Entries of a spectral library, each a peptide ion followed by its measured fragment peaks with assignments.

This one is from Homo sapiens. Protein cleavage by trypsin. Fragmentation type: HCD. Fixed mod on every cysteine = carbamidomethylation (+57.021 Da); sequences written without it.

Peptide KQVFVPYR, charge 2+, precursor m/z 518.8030
120.081 3 immonium F
129.067 2
129.103 45
175.120 10 y1+
182.129 3
183.114 2
183.150 5
200.140 4 QV-CO internal
205.098 5
210.125 2
212.141 2
219.151 2 VF-CO internal
222.125 8
228.135 4 QV internal
233.129 3 PY-CO internal
239.151 14 b2-H2O+
240.135 19 b2-NH3+
245.198 1
247.145 2 VF internal
257.162 8 b2+
261.125 2 PY internal
321.156 2 y2-NH3+
321.194 2
338.219 6 b3-H2O+
339.202 4 b3-NH3+
356.231 6 b3+
358.176 3
375.203 4 QVF internal
418.210 18 y3-NH3+
435.236 30 y3+
445.751 7
501.285 7
501.780 4
503.299 2 b4+
510.289 8 precursor-NH3++
534.305 14 y4+
602.375 3
681.374 56 y5+
780.442 100 y6+
890.487 4
891.474 13 y7-NH3+
908.501 60 y7+
918.488 2
919.466 3
ID confidence: almost certain

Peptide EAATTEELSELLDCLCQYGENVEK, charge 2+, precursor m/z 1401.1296
120.081 31
126.055 28
129.103 25 y1-H2O+
130.050 10
136.076 16 immonium Y
138.055 68
147.113 32 y1+
159.092 12
168.066 30
173.093 11 a2+
175.119 39
201.087 13 b2+
204.087 59
226.119 12
231.099 22 TE internal
240.098 15
241.082 55 EE-H2O internal
243.134 10 EL internal
258.108 11
259.093 54 EE internal
274.092 32
275.172 10
276.156 12 y2+
355.161 28 b4-H2O+
360.140 16 TEE internal
366.140 14
388.135 54
438.197 27
456.210 27 b5-H2O+
484.214 11
489.268 32 y4+
491.246 15
498.184 13
516.195 27
567.241 28
585.254 26 b6-H2O+
603.263 13 b6+
663.263 32
675.332 75 y6+
714.292 35 b7-H2O+
732.307 11 b7+
827.374 27 b8-H2O+
838.395 43 y7+
845.388 27 b8+
848.905 24
849.410 32
892.399 39
914.410 12 b9-H2O+
966.456 31 y8+
1005.488 14
1043.453 16 b10-H2O+
1126.479 53 y9+
1156.531 11 b11-H2O+
1174.546 15 b11+
1237.542 13
1239.566 38 y10+
1323.566 29
1372.739 100
1429.646 10
1514.626 57 y12+
1627.710 61 y13+
1667.721 10
1740.797 42 y14+
1956.872 27 y16+
ID confidence: almost certain